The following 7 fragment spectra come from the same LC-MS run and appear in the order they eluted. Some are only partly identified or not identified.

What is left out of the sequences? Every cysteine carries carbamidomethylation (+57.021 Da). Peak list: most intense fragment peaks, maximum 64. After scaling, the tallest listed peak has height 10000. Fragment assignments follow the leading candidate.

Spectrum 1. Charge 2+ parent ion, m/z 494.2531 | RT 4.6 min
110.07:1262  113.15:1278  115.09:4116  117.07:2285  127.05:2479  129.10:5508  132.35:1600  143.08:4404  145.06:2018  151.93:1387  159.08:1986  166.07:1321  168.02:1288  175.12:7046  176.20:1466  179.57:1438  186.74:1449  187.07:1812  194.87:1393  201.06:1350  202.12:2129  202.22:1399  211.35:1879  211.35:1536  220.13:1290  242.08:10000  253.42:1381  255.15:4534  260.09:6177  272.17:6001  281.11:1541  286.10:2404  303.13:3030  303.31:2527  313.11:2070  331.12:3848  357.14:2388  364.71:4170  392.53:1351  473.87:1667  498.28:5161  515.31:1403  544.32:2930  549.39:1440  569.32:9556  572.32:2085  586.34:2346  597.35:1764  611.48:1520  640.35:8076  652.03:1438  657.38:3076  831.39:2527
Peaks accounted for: no ion series assigned
Proposed peptide: unidentified

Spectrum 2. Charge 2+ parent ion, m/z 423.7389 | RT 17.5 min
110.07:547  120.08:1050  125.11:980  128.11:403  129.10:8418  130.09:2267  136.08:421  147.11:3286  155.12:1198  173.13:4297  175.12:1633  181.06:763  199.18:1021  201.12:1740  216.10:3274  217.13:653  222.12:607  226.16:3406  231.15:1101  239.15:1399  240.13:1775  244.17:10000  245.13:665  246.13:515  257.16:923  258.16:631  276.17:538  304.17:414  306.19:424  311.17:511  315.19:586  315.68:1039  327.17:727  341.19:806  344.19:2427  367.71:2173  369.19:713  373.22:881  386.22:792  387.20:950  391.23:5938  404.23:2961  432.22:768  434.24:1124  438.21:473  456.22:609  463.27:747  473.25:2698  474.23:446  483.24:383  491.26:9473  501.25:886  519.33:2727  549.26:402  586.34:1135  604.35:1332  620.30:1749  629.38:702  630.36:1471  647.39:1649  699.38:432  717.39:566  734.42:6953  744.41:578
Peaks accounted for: no ion series assigned
Proposed peptide: unassigned
Seems to contain ions of: LSQKFPK [z=2] - 147.11 -> y1, 201.12 -> b2, 244.17 -> y2, 391.23 -> y3, 519.33 -> y4, 604.35 -> b5, 647.39 -> y5, 734.42 -> y6

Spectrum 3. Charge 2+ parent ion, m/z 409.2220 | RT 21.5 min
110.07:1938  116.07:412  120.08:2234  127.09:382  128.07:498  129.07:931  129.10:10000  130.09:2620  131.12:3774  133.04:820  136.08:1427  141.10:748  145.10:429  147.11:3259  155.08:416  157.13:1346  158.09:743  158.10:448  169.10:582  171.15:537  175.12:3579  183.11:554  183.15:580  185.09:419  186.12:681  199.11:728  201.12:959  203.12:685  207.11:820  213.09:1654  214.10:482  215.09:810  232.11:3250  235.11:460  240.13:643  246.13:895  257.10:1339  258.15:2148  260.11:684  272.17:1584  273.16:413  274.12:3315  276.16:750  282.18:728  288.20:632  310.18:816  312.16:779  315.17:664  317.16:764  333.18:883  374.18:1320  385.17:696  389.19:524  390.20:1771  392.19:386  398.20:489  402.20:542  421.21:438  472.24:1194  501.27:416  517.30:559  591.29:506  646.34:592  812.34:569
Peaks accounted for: no ion series assigned
Proposed peptide: no peptide assigned

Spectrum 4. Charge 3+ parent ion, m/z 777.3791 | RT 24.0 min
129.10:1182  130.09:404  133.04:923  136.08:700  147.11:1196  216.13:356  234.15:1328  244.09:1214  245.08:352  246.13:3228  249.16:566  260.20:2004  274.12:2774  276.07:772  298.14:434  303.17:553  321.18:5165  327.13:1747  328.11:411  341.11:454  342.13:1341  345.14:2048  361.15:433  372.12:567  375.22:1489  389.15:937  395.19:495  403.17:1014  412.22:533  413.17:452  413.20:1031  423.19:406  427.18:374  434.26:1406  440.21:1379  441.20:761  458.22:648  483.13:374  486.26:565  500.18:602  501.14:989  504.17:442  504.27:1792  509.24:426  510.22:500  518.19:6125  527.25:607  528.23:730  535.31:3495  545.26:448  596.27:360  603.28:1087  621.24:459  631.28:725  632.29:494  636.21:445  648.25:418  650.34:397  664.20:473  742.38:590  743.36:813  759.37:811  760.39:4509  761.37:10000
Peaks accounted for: no ion series assigned
Proposed peptide: no peptide assigned

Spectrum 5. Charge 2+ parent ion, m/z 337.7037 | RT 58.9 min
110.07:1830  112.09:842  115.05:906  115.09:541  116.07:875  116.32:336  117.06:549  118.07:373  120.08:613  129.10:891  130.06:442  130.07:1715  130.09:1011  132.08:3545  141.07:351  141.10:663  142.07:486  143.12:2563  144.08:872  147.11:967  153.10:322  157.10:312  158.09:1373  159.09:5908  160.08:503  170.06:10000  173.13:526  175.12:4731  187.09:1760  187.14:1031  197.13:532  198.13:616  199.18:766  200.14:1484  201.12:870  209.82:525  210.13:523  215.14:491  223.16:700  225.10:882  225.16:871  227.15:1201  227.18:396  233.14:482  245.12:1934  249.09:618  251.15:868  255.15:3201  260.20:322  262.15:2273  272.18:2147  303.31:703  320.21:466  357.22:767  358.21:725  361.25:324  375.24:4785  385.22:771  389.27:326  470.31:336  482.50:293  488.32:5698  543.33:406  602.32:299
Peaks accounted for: no ion series assigned
Proposed peptide: not identified

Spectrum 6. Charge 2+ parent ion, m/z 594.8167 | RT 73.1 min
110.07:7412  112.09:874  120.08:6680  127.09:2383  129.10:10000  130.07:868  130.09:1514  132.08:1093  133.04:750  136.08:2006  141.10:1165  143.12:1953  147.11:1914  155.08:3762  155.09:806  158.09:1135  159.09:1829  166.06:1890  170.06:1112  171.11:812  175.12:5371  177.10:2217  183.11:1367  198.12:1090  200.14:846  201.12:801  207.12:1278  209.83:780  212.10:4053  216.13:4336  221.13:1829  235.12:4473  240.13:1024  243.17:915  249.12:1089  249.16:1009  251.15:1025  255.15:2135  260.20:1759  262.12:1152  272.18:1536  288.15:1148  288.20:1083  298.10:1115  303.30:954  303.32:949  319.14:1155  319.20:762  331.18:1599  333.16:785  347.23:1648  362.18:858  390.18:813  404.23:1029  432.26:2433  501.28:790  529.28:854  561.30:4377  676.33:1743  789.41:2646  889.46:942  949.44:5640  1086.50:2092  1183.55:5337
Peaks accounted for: no ion series assigned
Proposed peptide: no peptide assigned

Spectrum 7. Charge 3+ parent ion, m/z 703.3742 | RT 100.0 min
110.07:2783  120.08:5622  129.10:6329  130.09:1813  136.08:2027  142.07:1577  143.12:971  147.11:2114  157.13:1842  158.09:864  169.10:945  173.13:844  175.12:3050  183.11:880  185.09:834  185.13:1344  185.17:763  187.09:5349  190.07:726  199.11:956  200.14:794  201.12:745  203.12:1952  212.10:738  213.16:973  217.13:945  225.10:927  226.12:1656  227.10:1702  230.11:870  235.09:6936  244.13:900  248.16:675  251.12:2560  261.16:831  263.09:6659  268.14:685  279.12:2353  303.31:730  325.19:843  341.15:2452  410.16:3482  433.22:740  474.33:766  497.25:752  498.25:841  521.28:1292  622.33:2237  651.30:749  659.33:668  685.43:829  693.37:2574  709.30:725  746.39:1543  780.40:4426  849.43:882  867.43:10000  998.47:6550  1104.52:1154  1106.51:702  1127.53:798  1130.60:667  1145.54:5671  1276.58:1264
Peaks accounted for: no ion series assigned
Proposed peptide: unassigned
Seems to contain ions of: MMFMSSATAFQR [z=2] - 175.12 -> y1, 263.09 -> b2, 410.16 -> b3, 521.28 -> y4, 622.33 -> y5, 693.37 -> y6, 780.40 -> y7, 867.43 -> y8, 998.47 -> y9, 1145.54 -> y10, 1276.58 -> y11

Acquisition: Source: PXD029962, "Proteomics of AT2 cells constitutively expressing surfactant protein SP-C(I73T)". Sample: Mus musculus. The sample: strain: C57BL/6J; material: isolated lung alveolar type 2 cells; genotype: Sftpc I73T knock-in (I73T/CreERT). Cleavage enzyme: trypsin. Tandem mass spectra were obtained on Q Exactive HF by means of HCD fragmentation.